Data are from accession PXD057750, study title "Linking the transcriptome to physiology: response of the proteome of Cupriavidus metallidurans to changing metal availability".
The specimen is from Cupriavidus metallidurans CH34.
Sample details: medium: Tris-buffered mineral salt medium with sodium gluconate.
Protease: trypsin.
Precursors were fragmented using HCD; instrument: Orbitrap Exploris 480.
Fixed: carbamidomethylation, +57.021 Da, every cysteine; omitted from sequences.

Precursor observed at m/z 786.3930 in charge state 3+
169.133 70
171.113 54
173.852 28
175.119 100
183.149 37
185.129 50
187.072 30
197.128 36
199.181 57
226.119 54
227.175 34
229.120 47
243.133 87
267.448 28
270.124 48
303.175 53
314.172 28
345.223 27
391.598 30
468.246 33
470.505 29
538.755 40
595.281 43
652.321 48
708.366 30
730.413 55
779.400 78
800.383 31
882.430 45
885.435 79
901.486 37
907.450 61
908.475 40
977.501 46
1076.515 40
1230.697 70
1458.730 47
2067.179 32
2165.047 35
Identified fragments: y1+ +R 175.119 | y2+ +Q 303.175 | y4+ +YE 595.281 | y5+ +L 708.366 | y6+ +A 779.400 | y7+ +Q 907.450 | y14++ 885.435 | y16++ +AI 977.501 | b10+ 1076.515 | b10++ 538.755 | b12++ +IN 652.321 | b9-NH3+ 908.475 | b19-H2O+ 2165.047
Peptide matches: {"AGFQAIHLSEINFQALYEQR and a sodium ion in place of a proton (+21.982 Da), position not fixed by the fragments": "high, 90%"}
Neutral mass: 2356.157 Da